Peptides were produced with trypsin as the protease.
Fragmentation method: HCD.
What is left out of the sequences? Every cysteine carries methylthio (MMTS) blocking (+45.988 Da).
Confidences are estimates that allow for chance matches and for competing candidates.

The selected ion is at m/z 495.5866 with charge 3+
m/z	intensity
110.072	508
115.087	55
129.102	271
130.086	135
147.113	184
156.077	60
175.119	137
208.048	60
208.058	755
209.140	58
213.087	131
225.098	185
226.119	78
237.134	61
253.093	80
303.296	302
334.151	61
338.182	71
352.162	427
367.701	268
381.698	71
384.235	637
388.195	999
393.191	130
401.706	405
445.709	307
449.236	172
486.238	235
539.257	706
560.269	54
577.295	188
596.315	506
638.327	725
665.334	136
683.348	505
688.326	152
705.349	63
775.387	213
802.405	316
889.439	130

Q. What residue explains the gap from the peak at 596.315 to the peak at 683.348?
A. The distance between the peaks is 87.033, which fits the residue mass of serine (S), 87.032.

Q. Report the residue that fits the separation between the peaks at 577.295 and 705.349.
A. The gap amounts to 128.054; the matching residue is glutamine (Q) at residue mass 128.059.

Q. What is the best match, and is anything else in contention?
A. RLNPDSPQQSSQK
Probability correct: 99%

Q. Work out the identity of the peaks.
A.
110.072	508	?
115.087	55	?
129.102	271	y(1)-H2O
130.086	135	y(1)-NH3
147.113	184	y(1)
156.077	60	?
175.119	137	?
208.048	60	?
208.058	755	?
209.140	58	?
213.087	131	?
225.098	185	?
226.119	78	?
237.134	61	?
253.093	80	?
303.296	302	?
334.151	61	?
338.182	71	?
352.162	427	?
367.701	268	?
381.698	71	b(7)-H2O^2+
384.235	637	b(3)
388.195	999	?
393.191	130	y(7)-NH3^2+
401.706	405	y(7)^2+
445.709	307	?
449.236	172	y(4)
486.238	235	?
539.257	706	?
560.269	54	y(5)-NH3
577.295	188	y(5)
596.315	506	b(5)
638.327	725	?
665.334	136	b(6)-H2O
683.348	505	b(6)
688.326	152	y(6)-NH3
705.349	63	y(6)
775.387	213	?
802.405	316	y(7)
889.439	130	y(8)
Likely also present: VDHVSNYR, 2+, precursor 495.24. Ions: y(1) 175.12, y(2) 338.18, b(3) 352.16, y(4) 539.26, y(5) 638.33, y(6) 775.39